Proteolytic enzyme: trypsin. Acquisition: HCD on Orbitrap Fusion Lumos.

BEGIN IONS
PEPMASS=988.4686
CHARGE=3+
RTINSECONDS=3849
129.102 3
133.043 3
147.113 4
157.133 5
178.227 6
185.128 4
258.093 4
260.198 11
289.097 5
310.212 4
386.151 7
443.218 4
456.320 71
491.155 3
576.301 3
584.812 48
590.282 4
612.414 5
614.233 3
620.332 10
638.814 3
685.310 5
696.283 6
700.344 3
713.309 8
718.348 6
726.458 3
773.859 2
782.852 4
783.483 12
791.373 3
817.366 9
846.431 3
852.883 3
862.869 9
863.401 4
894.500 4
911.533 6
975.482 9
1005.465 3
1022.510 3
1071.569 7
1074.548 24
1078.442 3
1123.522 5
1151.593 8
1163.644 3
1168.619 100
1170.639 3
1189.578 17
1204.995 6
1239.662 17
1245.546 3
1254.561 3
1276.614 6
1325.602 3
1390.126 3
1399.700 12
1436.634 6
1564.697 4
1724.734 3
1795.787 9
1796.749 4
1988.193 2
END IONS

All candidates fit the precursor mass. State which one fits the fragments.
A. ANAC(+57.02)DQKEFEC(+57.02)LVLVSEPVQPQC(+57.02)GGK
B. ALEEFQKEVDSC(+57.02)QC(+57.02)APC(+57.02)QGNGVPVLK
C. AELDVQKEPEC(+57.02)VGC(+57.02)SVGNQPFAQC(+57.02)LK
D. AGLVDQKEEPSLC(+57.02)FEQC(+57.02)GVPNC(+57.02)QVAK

Option B. Series b and y, matched ions: 1 for A, 34 for B, 3 for C and 2 for D.

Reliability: 99%
Peak identities: y11 at 1168.619, y4 at 456.320, y11++ at 584.812, b9 at 1074.548, y12 at 1239.662, b10 at 1189.578, y8 at 783.483, y13 at 1399.700, y2 at 260.198, y12++ at 620.332, b15 at 1795.787, b8 at 975.482, b14++ at 862.869, y11-NH3 at 1151.593, internal PC(+57.02)Q at 386.151, y10 at 1071.569, b11 at 1276.614, b12 at 1436.634, y9 at 911.533, b6 at 718.348, b21++ at 1204.995, a2 at 157.133, y20++ at 1123.522, internal C(+57.02)Q at 289.097, y6 at 612.414, b13++ at 782.852, internal PVL at 310.212, b13 at 1564.697, internal PC(+57.02) at 258.093, b5 at 590.282, b2 at 185.128, b4 at 443.218, y1 at 147.113, y9-NH3 at 894.500, b11++ at 638.814, b14 at 1724.734, b7 at 846.431, y7 at 726.458, y23++ at 1325.602, y1-H2O at 129.102, immonium C(cam) at 133.043, y13++ at 700.344, y11-NH3++ at 576.301, y24++ at 1390.126, b22-H2O++ at 1245.546, internal PC(+57.02)QGNG at 614.233, internal DSC(+57.02)Q at 491.155, b13-H2O++ at 773.859